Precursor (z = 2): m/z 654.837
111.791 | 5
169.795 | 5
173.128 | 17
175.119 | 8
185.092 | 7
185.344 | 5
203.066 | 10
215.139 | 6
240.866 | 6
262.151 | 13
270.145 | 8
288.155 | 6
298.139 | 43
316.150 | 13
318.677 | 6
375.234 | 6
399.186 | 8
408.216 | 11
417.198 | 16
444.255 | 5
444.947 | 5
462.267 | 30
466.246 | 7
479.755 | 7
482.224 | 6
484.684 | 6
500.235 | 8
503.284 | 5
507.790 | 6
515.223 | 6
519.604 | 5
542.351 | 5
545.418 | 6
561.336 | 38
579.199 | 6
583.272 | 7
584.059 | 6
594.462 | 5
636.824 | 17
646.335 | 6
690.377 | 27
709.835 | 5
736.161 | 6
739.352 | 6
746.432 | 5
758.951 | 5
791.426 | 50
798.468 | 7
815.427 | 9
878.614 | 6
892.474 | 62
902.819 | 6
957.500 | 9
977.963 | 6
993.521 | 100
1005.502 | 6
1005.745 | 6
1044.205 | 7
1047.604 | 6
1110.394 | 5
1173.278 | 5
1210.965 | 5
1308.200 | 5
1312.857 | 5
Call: DSITTTEVSISR, probability 99%
Modifications: none; Calculated monoisotopic mass: 1307.6569 Da; Share of listed intensity explained: 60%; Cleavages seen: 10 of 11; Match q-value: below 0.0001; Source protein: Prefoldin subunit 3 (CHLRE_06g261650v5, A8HXD3); Protein positions: 161-172; Organism: Chlamydomonas reinhardtii; Residues whose order the peaks leave open: D1-S2
Peak assignments:
993.521: y9
892.474: y8
791.426: y7
298.139: b3-18
561.336: y5
462.267: y4
690.377: y6
417.198: b4
316.150: b3
262.151: y2
203.066: b2
175.119: y1
399.186: b4-18
500.235: b5-18
375.234: y3
215.139: IT internal
288.155: a3
444.255: y4-18

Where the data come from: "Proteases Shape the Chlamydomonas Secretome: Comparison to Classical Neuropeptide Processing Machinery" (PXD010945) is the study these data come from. Species: Chlamydomonas reinhardtii. Experimental condition: material: soluble secretome of mating gametes; extract: SDS-PAGE gel slice, tryptic digest. The protease used was trypsin. Mass spectrometer used: Orbitrap Fusion.